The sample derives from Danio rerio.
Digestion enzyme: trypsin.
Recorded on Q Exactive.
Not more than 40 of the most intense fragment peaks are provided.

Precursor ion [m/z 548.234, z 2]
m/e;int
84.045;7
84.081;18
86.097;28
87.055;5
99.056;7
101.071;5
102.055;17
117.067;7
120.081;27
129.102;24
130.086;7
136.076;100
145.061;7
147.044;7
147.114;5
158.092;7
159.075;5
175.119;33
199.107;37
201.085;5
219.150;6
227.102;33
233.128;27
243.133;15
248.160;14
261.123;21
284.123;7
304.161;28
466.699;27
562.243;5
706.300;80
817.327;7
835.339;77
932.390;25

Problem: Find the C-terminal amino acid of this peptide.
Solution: Arginine, written R.

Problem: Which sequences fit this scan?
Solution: YPEGSEEER
Conf.: 99%

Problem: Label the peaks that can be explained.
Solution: imm E-H2O (84.045), imm E (102.055), internal-GS-CO (117.067), imm Y (136.076), internal-GS (145.061), y1-NH3 (158.092), y1 (175.119), internal-PE-CO (199.107), internal-PE (227.102), a2 (233.128), b2 (261.123), internal-PEG (284.123), y2 (304.161), y8++ (466.699), y4 (562.243), y6 (706.300), y7-H2O (817.327), y7 (835.339), y8 (932.390)

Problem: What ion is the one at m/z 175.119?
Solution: The identity of the m/z 175.119 peak is y1: the last residue (R), charge 1+.

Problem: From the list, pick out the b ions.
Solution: b2.

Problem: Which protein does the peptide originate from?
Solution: Protein-glutamine gamma-glutamyltransferase K (tgm1l1, A0ACD6B7Y3), residues 538 to 546 (other genes whose proteins hold it: 2).

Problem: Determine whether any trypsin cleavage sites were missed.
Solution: No.